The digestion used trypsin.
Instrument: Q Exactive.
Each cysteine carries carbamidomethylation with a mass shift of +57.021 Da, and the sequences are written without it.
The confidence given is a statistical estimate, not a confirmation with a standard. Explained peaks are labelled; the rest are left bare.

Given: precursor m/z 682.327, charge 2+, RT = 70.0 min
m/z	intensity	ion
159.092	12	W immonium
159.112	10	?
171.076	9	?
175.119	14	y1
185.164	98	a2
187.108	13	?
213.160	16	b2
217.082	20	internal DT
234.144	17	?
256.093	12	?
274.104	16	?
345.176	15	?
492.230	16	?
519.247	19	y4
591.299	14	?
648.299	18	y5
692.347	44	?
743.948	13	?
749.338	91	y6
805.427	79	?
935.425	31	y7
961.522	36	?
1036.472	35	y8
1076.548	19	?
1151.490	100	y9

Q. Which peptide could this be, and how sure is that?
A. VIDTWTETNER - secure, 99%

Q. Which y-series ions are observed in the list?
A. y1, y4, y5, y6, y7, y8 and y9.